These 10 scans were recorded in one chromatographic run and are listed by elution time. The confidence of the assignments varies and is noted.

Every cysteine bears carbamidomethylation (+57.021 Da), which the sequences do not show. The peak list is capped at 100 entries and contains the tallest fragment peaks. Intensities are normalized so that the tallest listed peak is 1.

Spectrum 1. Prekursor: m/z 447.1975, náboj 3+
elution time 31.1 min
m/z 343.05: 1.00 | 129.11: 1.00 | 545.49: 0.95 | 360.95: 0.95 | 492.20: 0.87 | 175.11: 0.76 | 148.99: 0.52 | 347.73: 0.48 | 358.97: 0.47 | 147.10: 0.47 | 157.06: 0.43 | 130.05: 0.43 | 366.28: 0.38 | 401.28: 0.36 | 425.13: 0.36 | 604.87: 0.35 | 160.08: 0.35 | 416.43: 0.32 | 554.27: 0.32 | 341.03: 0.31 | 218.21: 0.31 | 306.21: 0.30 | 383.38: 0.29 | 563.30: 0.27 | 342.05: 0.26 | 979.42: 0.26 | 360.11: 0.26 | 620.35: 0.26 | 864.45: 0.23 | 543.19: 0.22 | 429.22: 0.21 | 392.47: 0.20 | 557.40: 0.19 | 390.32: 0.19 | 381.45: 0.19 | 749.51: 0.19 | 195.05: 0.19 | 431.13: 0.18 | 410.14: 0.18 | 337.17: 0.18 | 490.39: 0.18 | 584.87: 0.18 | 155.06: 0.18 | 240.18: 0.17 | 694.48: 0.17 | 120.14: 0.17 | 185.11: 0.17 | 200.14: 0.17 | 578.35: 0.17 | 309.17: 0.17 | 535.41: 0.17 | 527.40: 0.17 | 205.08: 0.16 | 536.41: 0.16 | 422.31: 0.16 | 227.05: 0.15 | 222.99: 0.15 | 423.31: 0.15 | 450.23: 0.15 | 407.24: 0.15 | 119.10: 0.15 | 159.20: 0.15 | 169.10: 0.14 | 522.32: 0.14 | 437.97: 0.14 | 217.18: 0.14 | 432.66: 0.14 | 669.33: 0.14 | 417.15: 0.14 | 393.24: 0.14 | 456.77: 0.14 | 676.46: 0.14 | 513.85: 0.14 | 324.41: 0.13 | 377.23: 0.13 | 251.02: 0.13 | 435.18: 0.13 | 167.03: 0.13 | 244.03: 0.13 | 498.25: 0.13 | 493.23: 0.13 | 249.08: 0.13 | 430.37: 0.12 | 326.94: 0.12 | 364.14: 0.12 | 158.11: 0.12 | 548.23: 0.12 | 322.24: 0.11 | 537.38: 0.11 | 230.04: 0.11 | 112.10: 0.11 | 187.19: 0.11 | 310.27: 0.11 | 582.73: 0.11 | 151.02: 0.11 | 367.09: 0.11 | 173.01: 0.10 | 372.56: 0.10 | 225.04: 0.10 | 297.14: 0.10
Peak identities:
* 175.11 = y(1)
* 306.21 = y(2)
* 492.20 = y(3)
* 620.35 = y(4)
* 749.51 = y(5)
* 864.45 = y(6)
* 432.66 = y(6)²⁺
* 979.42 = y(7)
* 490.39 = y(7)²⁺
* 554.27 = y(8)²⁺
* 604.87 = y(9)²⁺
* 425.13 = b(7)²⁺
* 157.06 = y(1)-H2O
* 205.08 = a(2)
* 360.95 = b(6)²⁺ or b(3)
* 159.20 = W immonium
* 493.23 = y(3) 13C
Top candidate: MTQDDEKWMR, almost certain
Precursor neutral mass: 1338.571 Da

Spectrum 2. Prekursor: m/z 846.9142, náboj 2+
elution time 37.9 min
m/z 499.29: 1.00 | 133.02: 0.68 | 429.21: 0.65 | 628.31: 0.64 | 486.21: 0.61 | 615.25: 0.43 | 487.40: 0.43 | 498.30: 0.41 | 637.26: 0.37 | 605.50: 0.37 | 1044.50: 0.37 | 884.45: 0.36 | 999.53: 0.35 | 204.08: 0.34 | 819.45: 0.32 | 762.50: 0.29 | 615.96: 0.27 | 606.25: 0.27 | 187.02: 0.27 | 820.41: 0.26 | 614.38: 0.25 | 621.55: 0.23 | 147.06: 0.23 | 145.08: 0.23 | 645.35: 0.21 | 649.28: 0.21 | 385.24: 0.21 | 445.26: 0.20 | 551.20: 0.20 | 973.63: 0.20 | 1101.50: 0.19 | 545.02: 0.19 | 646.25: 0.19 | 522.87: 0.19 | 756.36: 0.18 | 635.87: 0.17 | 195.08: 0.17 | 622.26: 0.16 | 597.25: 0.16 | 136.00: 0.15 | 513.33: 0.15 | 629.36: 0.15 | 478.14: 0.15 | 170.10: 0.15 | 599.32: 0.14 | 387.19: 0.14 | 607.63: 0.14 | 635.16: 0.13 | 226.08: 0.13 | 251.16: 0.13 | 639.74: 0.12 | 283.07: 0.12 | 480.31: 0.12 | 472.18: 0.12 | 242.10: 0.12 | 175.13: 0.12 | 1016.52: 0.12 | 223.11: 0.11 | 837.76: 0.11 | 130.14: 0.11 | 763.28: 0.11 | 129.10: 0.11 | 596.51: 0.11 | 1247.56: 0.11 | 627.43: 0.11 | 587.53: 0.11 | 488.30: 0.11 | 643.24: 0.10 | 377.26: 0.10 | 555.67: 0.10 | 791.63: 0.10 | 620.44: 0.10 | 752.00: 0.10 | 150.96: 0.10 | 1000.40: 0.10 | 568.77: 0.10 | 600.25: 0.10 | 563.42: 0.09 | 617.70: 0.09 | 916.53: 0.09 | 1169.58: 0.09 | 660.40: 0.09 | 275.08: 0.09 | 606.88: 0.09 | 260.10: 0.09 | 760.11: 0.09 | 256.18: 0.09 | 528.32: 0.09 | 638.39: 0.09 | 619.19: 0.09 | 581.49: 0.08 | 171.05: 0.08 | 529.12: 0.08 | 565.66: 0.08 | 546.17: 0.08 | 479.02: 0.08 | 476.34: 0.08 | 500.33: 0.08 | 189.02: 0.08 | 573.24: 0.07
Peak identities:
* 175.13 = y(1)
* 499.29 = y(4)
* 628.31 = y(5)
* 756.36 = y(6)
* 884.45 = y(7)
* 999.53 = y(8)
* 1169.58 = y(10)
* 635.87 = y(11)²⁺
* 260.10 = b(3)
* 256.18 = y(2)-H2O
* 385.24 = y(3)-NH3
* 242.10 = b(3)-H2O
* 145.08 = a(2)
* 837.76 = p-H2O²⁺
* 136.00 = Y immonium
* 629.36 = y(5) 13C
* 1000.40 = y(8) 13C
Top candidate: TASYTGIDQQEPQVR, almost certain
Precursor neutral mass: 1691.814 Da

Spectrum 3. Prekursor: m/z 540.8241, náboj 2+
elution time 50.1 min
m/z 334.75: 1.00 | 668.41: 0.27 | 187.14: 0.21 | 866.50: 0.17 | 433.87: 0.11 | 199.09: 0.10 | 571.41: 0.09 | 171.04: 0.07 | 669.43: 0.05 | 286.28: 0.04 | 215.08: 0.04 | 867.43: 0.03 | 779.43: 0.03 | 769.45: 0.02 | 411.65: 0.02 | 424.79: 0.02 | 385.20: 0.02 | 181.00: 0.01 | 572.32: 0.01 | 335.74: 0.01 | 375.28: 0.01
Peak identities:
* 375.28 = y(3)
* 571.41 = y(5)
* 286.28 = y(5)²⁺
* 668.41 = y(6)
* 334.75 = y(6)²⁺
* 769.45 = y(7)
* 866.50 = y(8)
* 433.87 = y(8)²⁺
* 215.08 = b(2)
* 187.14 = a(2)
* 572.32 = y(5) 13C
* 669.43 = y(6) 13C
* 867.43 = y(8) 13C
Top candidate: TIPTPPVVTR, highly likely
Precursor neutral mass: 1079.634 Da

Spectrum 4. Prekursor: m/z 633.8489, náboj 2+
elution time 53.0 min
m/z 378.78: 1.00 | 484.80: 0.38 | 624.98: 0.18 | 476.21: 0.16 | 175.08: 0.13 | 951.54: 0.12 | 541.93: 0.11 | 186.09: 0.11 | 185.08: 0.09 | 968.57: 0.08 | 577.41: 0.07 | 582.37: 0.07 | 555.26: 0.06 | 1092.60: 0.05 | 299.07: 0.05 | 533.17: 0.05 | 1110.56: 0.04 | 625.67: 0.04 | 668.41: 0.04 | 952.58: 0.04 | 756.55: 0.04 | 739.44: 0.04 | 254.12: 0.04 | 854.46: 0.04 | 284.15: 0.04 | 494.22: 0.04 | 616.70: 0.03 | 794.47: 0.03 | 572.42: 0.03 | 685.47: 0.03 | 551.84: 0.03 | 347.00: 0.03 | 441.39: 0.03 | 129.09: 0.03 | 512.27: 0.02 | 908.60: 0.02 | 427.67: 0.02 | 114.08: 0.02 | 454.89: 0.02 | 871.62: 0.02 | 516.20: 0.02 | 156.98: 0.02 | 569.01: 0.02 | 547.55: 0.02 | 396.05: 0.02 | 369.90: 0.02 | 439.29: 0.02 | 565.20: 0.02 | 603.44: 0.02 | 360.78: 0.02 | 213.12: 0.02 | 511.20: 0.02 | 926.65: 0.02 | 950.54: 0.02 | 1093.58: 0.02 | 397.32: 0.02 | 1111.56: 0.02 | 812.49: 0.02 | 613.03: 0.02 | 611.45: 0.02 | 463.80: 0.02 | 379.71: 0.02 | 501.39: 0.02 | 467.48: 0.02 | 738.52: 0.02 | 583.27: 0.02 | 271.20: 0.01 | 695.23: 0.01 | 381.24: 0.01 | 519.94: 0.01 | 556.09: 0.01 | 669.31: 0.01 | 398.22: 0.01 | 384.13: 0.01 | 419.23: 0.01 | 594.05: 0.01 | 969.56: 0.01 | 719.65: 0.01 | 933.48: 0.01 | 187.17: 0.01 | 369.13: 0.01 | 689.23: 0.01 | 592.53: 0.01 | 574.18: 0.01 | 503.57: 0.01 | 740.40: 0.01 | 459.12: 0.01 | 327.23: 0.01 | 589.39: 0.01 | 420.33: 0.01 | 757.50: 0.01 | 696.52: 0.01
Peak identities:
* 175.08 = y(1)
* 572.42 = y(5)
* 685.47 = y(6)
* 756.55 = y(7)
* 378.78 = y(7)²⁺
* 871.62 = y(8)
* 968.57 = y(9)
* 484.80 = y(9)²⁺
* 541.93 = y(10)²⁺
* 577.41 = y(11)²⁺
* 114.08 = b(1)
* 185.08 = b(2)
* 299.07 = b(3)
* 582.37 = b(6)
* 1092.60 = b(11)
* 555.26 = y(5)-NH3
* 668.41 = y(6)-NH3
* 739.44 = y(7)-NH3
* 854.46 = y(8)-NH3
* 951.54 = y(9)-NH3
* 494.22 = b(5)-NH3
* 476.21 = y(9)-H2O²⁺ or y(9)-NH3²⁺
* 624.98 = p-H2O²⁺
* 556.09 = y(5)-NH3 13C
* 583.27 = b(6) 13C
* 669.31 = y(6)-NH3 13C
* 740.40 = y(7)-NH3 13C
* 757.50 = y(7) 13C
* 952.58 = y(9)-NH3 13C
* 969.56 = y(9) 13C
* 1093.58 = b(11) 13C
Top candidate: [Acetyl]-AANPDALAGLRR, almost certain
From protein: 3,4-dihydroxy-2-butanone 4-phosphate synthase (ribB, A0A147I0S1) | Location: 2-13 | Precursor neutral mass: 1265.683 Da

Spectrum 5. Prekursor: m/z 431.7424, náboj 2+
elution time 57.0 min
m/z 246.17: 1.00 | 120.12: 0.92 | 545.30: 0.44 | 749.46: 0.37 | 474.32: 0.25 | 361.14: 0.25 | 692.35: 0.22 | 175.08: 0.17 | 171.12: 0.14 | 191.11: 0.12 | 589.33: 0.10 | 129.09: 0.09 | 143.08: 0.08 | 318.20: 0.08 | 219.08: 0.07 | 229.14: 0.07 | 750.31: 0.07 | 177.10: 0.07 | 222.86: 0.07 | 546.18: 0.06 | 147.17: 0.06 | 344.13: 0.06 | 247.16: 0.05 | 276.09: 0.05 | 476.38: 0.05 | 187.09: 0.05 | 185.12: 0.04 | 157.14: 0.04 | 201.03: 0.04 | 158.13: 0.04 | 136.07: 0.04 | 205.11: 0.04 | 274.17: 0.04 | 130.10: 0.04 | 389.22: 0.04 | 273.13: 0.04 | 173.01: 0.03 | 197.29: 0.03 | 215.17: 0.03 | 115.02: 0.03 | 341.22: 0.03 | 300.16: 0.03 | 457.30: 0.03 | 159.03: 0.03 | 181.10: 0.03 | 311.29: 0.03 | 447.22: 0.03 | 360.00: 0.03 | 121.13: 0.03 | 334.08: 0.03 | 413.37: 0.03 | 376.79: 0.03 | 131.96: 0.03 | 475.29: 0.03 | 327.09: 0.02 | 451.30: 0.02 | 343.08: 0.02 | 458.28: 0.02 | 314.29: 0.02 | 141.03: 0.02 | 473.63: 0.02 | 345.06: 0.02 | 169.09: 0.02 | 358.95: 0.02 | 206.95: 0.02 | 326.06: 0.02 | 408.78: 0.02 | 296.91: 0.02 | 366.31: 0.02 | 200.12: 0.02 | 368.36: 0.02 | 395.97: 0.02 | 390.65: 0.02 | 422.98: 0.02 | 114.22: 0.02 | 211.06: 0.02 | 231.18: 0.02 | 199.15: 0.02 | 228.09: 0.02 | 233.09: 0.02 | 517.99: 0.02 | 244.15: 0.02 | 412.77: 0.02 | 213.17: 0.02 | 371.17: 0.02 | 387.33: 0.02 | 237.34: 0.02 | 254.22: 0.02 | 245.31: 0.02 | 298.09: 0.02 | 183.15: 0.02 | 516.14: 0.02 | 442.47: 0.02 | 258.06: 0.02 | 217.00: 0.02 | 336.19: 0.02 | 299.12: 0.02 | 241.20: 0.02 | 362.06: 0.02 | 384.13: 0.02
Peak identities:
* 175.08 = y(1)
* 246.17 = y(2)
* 361.14 = y(3)
* 474.32 = y(4)
* 545.30 = y(5)
* 692.35 = y(6)
* 749.46 = y(7)
* 171.12 = b(2)
* 318.20 = b(3)
* 389.22 = b(4)
* 157.14 = y(1)-H2O
* 344.13 = y(3)-NH3
* 300.16 = b(3)-H2O
* 143.08 = a(2)
* 589.33 = a(6)
* 120.12 = F immonium
* 362.06 = y(3) 13C
* 475.29 = y(4) 13C
* 546.18 = y(5) 13C
* 750.31 = y(7) 13C
Top candidate: LGFAIDAR, almost certain
Precursor neutral mass: 861.470 Da

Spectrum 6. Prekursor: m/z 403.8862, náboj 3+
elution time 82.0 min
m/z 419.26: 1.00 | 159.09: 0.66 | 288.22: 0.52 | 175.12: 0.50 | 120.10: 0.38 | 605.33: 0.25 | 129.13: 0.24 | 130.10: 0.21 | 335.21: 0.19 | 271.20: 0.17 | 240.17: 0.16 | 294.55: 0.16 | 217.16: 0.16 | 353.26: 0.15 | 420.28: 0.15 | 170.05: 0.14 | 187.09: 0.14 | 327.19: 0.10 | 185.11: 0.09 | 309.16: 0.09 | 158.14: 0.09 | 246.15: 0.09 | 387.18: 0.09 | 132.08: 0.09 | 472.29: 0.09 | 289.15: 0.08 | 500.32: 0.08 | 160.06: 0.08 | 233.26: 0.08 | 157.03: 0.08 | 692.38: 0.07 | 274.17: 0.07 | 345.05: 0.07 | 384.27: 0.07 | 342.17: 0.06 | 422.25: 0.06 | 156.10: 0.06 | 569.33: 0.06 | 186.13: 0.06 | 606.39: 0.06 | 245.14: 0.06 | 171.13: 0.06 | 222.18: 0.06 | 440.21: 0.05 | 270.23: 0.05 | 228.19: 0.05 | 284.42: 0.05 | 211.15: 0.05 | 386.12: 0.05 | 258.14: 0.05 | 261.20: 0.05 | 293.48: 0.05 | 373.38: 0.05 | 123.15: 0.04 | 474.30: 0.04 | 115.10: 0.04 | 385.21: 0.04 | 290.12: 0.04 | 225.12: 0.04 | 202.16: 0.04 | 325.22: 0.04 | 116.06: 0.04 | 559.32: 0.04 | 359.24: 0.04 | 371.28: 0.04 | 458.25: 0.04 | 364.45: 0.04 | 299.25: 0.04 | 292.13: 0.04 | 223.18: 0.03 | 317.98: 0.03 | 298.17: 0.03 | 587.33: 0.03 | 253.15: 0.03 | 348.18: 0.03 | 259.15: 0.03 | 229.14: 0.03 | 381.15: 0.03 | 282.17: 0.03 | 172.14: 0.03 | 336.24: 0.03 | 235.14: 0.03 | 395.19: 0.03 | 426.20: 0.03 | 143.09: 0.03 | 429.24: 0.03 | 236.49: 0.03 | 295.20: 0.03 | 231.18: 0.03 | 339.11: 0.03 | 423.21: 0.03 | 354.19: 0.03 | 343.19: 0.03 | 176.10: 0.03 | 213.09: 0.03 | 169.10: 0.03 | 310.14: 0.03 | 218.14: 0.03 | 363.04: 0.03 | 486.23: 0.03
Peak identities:
* 175.12 = y(1)
* 288.22 = y(2)
* 419.26 = y(3)
* 692.38 = y(5)
* 258.14 = b(2)
* 371.28 = b(3)
* 158.14 = y(1)-NH3
* 271.20 = y(2)-NH3
* 240.17 = b(2)-H2O
* 353.26 = b(3)-H2O
* 500.32 = b(4)-H2O
* 387.18 = b(6)-H2O²⁺
* 605.33 = y(4) or b(5)
* 120.10 = F immonium
* 159.09 = W immonium
Top candidate: EKLFSWMLR, highly likely
Precursor neutral mass: 1208.637 Da

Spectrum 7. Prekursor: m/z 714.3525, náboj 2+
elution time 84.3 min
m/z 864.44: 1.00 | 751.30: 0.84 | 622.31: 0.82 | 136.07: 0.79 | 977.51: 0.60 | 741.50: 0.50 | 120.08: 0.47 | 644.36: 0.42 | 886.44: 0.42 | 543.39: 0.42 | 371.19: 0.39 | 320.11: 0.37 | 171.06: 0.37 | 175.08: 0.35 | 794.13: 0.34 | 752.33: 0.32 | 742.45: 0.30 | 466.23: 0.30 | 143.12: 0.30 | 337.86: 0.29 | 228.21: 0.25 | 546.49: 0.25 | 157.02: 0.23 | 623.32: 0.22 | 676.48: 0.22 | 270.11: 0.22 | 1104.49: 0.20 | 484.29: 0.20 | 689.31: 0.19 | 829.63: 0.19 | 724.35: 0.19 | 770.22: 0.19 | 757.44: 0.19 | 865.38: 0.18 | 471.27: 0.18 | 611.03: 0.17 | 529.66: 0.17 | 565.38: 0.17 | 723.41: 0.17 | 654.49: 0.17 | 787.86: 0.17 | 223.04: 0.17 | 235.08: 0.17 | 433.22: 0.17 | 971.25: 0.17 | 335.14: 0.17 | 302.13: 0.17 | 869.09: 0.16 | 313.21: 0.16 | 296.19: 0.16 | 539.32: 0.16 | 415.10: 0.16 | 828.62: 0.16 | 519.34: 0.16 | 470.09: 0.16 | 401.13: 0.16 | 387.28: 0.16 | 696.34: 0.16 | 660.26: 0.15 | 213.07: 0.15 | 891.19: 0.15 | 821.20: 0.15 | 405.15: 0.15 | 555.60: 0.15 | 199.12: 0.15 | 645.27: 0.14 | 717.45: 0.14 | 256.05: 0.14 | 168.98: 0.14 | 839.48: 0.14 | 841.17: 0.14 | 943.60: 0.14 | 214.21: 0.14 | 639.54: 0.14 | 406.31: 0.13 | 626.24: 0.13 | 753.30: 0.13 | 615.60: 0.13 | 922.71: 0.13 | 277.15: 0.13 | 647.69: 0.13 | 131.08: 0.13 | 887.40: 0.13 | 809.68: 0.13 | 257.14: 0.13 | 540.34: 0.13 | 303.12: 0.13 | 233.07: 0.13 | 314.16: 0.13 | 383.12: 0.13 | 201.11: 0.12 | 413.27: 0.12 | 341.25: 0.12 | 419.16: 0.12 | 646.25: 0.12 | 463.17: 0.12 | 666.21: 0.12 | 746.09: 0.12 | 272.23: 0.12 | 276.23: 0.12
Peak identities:
* 175.08 = y(1)
* 335.14 = y(2)
* 466.23 = y(3)
* 565.38 = y(4)
* 622.31 = y(5)
* 751.30 = y(6)
* 864.44 = y(7)
* 977.51 = y(8)
* 233.07 = b(2)-H2O
* 320.11 = b(3)-H2O
* 433.22 = b(4)-H2O
* 223.04 = a(2)
* 623.32 = y(5) 13C
* 752.33 = y(6) 13C
* 865.38 = y(7) 13C
Top candidate: YSSLLLEGVMCR, almost certain
Precursor neutral mass: 1426.690 Da

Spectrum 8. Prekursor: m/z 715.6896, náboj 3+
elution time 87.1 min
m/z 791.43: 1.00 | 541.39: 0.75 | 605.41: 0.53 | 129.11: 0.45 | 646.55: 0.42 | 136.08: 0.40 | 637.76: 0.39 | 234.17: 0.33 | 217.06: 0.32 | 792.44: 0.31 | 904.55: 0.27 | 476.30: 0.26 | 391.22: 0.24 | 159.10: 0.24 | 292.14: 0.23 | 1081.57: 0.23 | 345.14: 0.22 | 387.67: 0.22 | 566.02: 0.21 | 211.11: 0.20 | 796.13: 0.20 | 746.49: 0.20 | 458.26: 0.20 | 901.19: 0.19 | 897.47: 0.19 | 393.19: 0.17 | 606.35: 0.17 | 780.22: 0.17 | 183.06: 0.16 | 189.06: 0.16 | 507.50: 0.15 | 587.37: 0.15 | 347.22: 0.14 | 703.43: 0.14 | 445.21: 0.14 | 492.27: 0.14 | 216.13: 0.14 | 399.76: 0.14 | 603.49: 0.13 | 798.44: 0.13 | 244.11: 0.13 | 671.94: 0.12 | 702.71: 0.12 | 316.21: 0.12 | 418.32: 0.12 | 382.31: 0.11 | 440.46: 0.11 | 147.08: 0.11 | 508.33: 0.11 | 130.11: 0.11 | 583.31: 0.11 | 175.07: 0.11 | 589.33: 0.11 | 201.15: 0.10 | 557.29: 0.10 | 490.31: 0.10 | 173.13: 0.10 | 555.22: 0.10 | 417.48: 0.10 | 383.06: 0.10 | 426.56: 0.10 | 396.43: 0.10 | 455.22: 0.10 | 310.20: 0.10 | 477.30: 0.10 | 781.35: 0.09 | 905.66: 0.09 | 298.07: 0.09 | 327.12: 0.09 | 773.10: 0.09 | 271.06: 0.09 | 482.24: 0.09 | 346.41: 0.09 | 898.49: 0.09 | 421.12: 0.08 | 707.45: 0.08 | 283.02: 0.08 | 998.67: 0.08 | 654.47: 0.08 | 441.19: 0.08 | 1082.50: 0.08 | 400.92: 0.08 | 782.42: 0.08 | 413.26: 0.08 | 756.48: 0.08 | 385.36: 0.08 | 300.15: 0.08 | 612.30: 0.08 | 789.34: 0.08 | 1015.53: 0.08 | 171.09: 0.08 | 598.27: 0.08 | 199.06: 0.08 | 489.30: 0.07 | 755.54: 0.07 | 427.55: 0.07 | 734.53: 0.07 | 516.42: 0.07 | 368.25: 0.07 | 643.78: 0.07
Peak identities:
* 147.08 = y(1)
* 234.17 = y(2)
* 347.22 = y(3)
* 476.30 = y(4)
* 605.41 = y(5)
* 791.43 = y(6)
* 904.55 = y(7)
* 292.14 = b(2)
* 455.22 = b(3)
* 583.31 = b(4)
* 798.44 = b(6)
* 399.76 = b(6)²⁺
* 897.47 = b(7)
* 557.29 = b(9)²⁺
* 129.11 = y(1)-H2O
* 216.13 = y(2)-H2O
* 458.26 = y(4)-H2O
* 587.37 = y(5)-H2O
* 1015.53 = y(8)-NH3
* 612.30 = b(10)-H2O²⁺
* 136.08 = Y immonium
* 159.10 = W immonium
* 477.30 = y(4) 13C
* 606.35 = y(5) 13C
* 792.44 = y(6) 13C
* 898.49 = b(7) 13C
* 905.66 = y(7) 13C
Top candidate: YKYQNTVTDQLWEELSK, almost certain
From protein: Aminopeptidase (N4G62_06385, A0ABU5LP04) | Location: 430-446 | Precursor neutral mass: 2144.047 Da

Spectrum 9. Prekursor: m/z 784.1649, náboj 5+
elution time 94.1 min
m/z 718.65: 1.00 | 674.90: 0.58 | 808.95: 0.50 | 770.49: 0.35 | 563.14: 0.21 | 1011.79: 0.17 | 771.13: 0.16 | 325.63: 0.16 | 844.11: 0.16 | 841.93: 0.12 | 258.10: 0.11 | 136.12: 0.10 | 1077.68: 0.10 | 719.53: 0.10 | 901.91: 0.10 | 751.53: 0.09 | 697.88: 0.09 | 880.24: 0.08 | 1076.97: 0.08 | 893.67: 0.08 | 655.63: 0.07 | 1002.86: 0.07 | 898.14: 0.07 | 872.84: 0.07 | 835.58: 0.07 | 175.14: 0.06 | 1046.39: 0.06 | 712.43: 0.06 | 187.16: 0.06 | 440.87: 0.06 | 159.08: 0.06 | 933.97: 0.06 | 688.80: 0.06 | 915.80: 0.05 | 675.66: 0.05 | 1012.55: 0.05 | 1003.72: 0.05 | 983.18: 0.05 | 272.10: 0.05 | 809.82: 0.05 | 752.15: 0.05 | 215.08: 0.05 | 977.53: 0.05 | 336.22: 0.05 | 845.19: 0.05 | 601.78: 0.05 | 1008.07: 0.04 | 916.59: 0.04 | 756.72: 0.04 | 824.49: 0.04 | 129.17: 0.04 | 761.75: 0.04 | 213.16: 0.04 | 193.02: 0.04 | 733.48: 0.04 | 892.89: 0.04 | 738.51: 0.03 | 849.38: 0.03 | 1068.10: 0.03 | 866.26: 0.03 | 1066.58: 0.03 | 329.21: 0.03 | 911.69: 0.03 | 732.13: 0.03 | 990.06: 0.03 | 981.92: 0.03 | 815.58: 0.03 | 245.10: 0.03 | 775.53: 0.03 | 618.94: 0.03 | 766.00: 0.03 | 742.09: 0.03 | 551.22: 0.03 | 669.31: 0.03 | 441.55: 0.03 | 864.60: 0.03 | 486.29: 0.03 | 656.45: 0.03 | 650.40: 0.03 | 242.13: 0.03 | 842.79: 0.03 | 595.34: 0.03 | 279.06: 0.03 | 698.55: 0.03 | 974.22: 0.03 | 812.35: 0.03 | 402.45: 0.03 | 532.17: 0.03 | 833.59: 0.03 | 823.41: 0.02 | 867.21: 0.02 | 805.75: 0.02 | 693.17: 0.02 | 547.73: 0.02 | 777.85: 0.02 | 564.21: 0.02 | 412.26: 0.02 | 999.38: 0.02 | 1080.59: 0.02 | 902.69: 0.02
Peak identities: no assignments
Top candidate: unknown
Precursor neutral mass: 3915.788 Da

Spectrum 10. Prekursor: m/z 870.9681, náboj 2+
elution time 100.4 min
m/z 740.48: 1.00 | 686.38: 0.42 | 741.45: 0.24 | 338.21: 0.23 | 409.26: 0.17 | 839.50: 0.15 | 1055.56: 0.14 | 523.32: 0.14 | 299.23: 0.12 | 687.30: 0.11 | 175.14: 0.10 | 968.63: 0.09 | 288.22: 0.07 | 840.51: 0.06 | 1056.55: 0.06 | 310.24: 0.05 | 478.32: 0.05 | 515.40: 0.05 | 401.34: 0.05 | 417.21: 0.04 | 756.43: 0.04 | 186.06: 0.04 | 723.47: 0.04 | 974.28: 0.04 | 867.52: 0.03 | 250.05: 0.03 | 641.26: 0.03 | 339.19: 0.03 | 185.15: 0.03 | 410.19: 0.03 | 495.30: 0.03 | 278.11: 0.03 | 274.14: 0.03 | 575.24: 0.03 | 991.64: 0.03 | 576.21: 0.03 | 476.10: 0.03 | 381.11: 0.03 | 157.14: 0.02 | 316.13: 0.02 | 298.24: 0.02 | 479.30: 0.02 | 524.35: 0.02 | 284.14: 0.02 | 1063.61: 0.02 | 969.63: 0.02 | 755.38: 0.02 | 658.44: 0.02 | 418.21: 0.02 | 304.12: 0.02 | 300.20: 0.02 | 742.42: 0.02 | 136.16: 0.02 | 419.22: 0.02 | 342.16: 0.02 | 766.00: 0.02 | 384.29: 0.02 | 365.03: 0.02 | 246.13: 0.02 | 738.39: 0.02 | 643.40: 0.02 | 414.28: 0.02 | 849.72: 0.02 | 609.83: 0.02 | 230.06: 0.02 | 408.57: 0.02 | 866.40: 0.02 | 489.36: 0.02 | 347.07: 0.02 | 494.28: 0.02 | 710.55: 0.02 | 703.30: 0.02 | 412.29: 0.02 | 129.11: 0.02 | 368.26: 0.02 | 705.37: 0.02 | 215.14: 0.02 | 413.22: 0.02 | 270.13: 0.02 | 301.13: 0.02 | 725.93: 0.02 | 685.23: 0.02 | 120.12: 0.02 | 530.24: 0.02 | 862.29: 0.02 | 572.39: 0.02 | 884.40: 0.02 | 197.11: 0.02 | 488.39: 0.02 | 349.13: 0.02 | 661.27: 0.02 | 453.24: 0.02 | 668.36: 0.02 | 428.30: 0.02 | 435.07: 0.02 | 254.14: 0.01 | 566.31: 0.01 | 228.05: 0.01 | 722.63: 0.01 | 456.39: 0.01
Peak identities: no assignments
Top candidate: unknown
Precursor neutral mass: 1739.922 Da

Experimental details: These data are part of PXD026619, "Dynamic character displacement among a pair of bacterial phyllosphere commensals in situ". The study covers Rhizobium sp. Leaf68 and Sphingomonas sp. Leaf257. The digesting enzyme was trypsin. The peptide ions were fragmented by HCD; the mass spectrometer was Orbitrap Fusion. Low-resolution MS/MS; allow 0.5 m/z on fragment masses.